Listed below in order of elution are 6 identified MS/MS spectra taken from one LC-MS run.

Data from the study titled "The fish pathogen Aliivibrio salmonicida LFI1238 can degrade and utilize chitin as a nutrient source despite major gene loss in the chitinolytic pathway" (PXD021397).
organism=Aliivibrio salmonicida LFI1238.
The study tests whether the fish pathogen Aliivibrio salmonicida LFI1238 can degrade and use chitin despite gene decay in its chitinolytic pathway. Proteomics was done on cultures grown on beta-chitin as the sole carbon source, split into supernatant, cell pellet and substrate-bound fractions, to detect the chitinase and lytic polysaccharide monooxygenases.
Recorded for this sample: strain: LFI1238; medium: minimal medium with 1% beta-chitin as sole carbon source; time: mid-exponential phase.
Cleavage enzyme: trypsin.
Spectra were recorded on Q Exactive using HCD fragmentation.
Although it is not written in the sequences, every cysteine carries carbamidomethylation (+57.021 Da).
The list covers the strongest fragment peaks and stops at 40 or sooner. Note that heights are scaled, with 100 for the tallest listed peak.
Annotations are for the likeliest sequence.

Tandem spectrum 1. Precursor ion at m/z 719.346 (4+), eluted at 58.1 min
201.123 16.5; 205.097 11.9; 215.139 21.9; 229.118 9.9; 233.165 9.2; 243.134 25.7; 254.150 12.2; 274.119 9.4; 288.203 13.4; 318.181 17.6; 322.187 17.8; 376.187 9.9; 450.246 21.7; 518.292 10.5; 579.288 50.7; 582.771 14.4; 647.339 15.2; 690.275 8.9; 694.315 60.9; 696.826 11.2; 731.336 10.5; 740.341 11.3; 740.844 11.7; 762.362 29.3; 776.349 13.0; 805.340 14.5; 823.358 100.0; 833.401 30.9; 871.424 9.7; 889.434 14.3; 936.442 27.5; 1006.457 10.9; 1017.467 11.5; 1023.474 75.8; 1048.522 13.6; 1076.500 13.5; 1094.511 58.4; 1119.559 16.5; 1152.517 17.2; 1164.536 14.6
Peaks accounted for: 322.19 is y2 +FR, 450.25 is y3 +Q, 579.29 is y4 +E, 694.32 is y5 +D, 823.36 is y6 +E, 936.44 is y7 +L, 1023.47 is y8 +S, 1094.51 is y9 +A, 243.13 is b2 +LE, 690.28 is b6, 1017.47 is b9 +KQA, 1164.54 is b10 +F, 582.77 is b10++, 696.83 is b12++ +ID, 740.34 is b13++ +S, 805.34 is y6-H2O, 1006.46 is y8-NH3, 1076.50 is y9-H2O, 731.34 is b13-H2O++, 215.14 is a2, 201.12 is internal SL, 229.12 is internal ID, 274.12 is internal SW, 376.19 is internal FID, 740.84 is b13++ 13C
Candidate: LEM[Oxidation]QGDKQAFIDSWIASLEDEQFR selected as M+2 [99%]
Bonds covered: 14 of 23

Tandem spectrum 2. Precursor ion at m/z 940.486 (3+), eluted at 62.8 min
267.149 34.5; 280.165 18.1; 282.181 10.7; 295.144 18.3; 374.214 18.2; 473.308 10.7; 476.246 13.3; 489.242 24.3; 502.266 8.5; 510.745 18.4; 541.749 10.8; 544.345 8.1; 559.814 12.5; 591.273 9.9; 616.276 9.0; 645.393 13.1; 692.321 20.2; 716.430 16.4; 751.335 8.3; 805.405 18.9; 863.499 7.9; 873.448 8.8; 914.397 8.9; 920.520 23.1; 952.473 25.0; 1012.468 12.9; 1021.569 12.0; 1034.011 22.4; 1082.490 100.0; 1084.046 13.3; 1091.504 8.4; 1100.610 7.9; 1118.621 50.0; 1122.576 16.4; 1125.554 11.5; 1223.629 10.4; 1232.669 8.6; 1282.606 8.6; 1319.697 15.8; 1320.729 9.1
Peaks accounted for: 473.31 is y4, 544.35 is y5 +A, 645.39 is y6 +T, 716.43 is y7 +A, 863.50 is y8 +F, 920.52 is y9 +G, 1021.57 is y10 +T, 1118.62 is y11 +P, 559.81 is y11++, 1232.67 is y12 +N, 1319.70 is y13 +S, 295.14 is b2 +FF, 1100.61 is y11-H2O, 267.15 is a2, 502.27 is internal PSIGF
Candidate: FFPSIGFSIGNM[Oxidation]ALSNPTGFATANLVK selected as M+2 [90%]
Bonds covered: 11 of 26

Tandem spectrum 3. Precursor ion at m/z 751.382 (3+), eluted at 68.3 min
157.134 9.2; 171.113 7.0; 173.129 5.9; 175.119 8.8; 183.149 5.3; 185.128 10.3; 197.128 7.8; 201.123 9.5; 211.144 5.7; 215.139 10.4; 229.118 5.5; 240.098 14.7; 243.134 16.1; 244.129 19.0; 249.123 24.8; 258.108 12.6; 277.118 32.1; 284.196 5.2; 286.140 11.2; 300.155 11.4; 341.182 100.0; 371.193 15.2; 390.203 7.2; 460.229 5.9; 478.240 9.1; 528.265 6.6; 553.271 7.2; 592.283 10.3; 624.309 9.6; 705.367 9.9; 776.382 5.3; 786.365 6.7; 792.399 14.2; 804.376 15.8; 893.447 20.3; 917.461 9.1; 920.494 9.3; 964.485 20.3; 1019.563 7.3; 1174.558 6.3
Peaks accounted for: 244.13 is y3 +PGA, 341.18 is y4 +P, 478.24 is y5 +H, 592.28 is y6 +N, 705.37 is y7 +L, 792.40 is y8 +S, 893.45 is y9 +T, 964.49 is y10 +A, 277.12 is b2 +FE, 390.20 is b3 +L, 804.38 is b7, 917.46 is b8 +I, 1174.56 is b10 +EQ, 786.37 is b7-H2O, 249.12 is a2, 776.38 is a7, 157.13 is internal IA-CO, 171.11 is internal GL, 173.13 is internal SL-CO, 185.13 is internal IA, 201.12 is internal SL, 215.14 is internal EL-CO, 240.10 is internal EQ-H2O, 243.13 is internal EL, 258.11 is internal EQ, 284.20 is internal GLI, 286.14 is internal DGL, 371.19 is internal IEQ
Candidate: FELEDGLIEQIATSLNHPPGA selected as M+1 [99%]
Bonds covered: 13 of 20

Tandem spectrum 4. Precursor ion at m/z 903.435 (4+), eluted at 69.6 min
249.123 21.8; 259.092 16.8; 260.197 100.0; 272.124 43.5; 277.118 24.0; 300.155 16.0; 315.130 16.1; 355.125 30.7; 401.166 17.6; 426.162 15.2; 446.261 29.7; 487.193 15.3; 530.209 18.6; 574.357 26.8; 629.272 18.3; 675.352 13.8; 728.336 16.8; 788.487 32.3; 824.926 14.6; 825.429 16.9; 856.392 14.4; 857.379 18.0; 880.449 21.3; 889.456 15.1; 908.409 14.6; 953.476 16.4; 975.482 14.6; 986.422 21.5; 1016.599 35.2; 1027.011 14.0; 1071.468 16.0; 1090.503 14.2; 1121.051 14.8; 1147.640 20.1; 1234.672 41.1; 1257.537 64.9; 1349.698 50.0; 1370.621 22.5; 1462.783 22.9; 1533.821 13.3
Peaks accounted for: 260.20 is y2 +IK, 446.26 is y4 +AD, 574.36 is y5 +K, 788.49 is y7 +TL, 1016.60 is y9 +LD, 1147.64 is y10 +M, 1234.67 is y11 +S, 1349.70 is y12 +D, 675.35 is y12++, 1462.78 is y13 +L, 1533.82 is y14 +A, 824.93 is y15++ +D, 953.48 is y17++ +EQ, 1027.01 is y18++ +F, 1121.05 is y20++ +ST, 272.12 is b3 +N[Deamidated]GV, 401.17 is b4 +E, 530.21 is b5 +E, 908.41 is b8 +IQH, 1071.47 is b9 +Y, 1257.54 is b11 +GE, 629.27 is b11++, 1370.62 is b12 +L, 880.45 is y16-NH3++, 249.12 is internal TF, 259.09 is internal EE, 277.12 is internal FE, 300.16 is internal GEL, 315.13 is internal QDA, 487.19 is internal HYGE, 825.43 is y15++ 13C
Candidate: N[Deamidated]GVEEIQHYGELSTFEQDALDSMLDTLKADIK [95%]
Bonds covered: 20 of 31

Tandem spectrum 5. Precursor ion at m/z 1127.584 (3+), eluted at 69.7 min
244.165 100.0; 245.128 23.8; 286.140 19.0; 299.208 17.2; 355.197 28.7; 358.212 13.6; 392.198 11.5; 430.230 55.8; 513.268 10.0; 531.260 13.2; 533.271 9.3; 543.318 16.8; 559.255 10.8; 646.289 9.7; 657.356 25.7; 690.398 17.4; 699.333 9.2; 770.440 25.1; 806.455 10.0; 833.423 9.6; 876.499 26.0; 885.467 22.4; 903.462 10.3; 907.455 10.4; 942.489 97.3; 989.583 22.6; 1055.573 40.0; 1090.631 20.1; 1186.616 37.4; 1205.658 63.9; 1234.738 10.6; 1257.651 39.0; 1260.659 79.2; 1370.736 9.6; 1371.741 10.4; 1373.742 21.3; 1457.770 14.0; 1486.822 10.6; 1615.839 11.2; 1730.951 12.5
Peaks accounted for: 244.17 is y2 +PK, 430.23 is y4 +GE, 543.32 is y5 +I, 657.36 is y6 +N, 770.44 is y7 +I, 885.47 is y8 +D, 942.49 is y9 +G, 1055.57 is y10 +L, 1186.62 is y11 +M, 1257.65 is y12 +A, 1370.74 is y13 +L, 1457.77 is y14 +S, 1615.84 is y16 +SA, 299.21 is b3 +KGL, 690.40 is b6 +PFF, 876.50 is b8 +SV, 989.58 is b9 +L, 1090.63 is b10 +T, 1205.66 is b11 +D, 355.20 is y3-H2O, 245.13 is internal PF, 286.14 is internal LGD, 358.21 is internal LPF, 392.20 is internal PFF, 559.26 is internal PTM[Oxidation]GGV, 1371.74 is y13 13C
Candidate: KGLPFFSVLTDPTM[Oxidation]GGVSASLAMLGDINIGEPK selected as M+2 [99%]
Bonds covered: 19 of 32

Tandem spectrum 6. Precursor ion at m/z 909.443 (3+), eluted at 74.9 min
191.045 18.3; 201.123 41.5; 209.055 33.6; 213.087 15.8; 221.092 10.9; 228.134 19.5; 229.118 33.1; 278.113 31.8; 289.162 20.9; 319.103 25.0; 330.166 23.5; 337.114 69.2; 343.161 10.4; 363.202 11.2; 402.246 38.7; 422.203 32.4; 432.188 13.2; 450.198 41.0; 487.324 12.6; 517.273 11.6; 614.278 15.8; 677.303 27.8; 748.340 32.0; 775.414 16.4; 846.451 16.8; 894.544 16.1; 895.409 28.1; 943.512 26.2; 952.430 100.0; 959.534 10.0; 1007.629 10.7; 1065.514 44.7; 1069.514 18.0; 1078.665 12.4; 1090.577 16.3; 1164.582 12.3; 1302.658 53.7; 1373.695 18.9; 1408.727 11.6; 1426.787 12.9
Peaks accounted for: 289.16 is y3 +GGR, 402.25 is y4 +I, 517.27 is y5 +D, 677.30 is y6 +C, 748.34 is y7 +A, 895.41 is y8 +F, 952.43 is y9 +G, 1065.51 is y10 +L, 1164.58 is y11 +V, 229.12 is b2 +DL, 330.17 is b3 +T, 201.12 is a2, 228.13 is internal IN, 343.16 is internal NLD, 614.28 is internal PSETAQ
Candidate: DLTPSETAQINLDYVLGFACDIGGR selected as M+1 [85%]
Bonds covered: 11 of 24